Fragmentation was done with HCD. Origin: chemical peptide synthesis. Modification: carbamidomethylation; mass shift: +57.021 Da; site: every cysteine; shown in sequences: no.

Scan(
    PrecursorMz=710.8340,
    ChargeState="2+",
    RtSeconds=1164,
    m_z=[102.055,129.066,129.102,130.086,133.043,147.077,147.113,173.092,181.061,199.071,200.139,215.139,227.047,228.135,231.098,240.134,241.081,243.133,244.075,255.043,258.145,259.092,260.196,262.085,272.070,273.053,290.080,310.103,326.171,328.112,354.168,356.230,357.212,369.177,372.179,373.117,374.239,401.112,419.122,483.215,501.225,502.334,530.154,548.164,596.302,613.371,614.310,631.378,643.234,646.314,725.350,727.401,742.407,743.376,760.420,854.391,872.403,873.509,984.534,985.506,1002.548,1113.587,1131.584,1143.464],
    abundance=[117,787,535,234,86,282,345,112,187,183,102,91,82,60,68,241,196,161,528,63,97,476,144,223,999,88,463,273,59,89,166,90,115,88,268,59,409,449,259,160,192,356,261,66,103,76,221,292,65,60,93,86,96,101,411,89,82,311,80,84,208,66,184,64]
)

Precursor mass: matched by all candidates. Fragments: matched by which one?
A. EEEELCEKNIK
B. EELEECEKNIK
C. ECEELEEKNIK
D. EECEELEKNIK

It's C: ECEELEEKNIK.

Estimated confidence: confident, 99%
Fragment assignments:
102.055 a1
129.102 y1-18
130.086 y1-17
133.043 imm. C(cam)
147.113 y1
200.139 internal NI-28
215.139 internal EL-28
228.135 internal NI
231.098 internal EE-28
240.134 internal EK-18
241.081 internal EE-18
243.133 internal EL
258.145 internal EK
259.092 internal EE
260.196 y2
262.085 a2
272.070 b2-18
290.080 b2
354.168 internal EEL-18
356.230 y3-18
357.212 y3-17
372.179 internal EEL
374.239 y3
401.112 b3-18
419.122 b3
502.334 y4
530.154 b4-18
548.164 b4
613.371 y5-18
631.378 y5
643.234 b5-18
646.314 y10^2
742.407 y6-18
760.420 y6
873.509 y7
984.534 y8-18
1002.548 y8
1113.587 y9-18
1131.584 y9
1143.464 b9-18